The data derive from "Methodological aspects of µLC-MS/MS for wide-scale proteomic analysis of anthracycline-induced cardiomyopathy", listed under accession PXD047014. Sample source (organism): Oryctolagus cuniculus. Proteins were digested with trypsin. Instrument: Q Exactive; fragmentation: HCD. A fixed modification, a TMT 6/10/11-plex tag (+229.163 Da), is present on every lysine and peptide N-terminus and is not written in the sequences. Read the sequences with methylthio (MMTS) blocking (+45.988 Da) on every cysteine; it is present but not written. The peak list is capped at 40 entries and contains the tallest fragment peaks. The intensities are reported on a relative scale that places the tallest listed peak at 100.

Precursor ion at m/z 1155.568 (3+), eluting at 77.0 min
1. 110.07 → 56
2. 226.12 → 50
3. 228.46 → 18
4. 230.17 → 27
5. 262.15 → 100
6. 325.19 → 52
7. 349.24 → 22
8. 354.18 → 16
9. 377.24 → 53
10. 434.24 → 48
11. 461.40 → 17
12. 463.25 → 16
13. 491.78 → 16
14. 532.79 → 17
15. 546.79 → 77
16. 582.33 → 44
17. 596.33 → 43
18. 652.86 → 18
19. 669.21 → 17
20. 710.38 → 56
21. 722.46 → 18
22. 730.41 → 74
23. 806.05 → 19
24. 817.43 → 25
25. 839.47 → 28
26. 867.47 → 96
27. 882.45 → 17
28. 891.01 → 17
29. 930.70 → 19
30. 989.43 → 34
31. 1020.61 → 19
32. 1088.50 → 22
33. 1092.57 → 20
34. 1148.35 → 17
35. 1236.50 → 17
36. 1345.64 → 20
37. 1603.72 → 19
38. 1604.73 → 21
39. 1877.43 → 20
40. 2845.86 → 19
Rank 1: FPQQHPQVIDVDEVEETGVVFSYNTDSR - very likely, 90%
Modified residues: only the fixed ones
Formula: C150[13C]4H231N38[15N]O52
Theoretical neutral mass: 3463.6735 Da
Matched intensity: 75%
Bonds covered: 13 of 27
Precursor neutral mass: 3463.682 Da
Labelled peaks:
110.07 immonium H
226.12 PQ internal
230.17 whole tag
262.15 y2
325.19 PQV internal
349.24 a1
354.18 PQQ internal
377.24 b1
434.24 b5++
546.79 b7++
596.33 b8++
652.86 b9++
710.38 b10++
730.41 b4
817.43 b12++
839.47 a5
867.47 b5
989.43 y8
1088.50 y9
1092.57 b7
1345.64 y12
1603.72 y14
1604.73 y14 isotope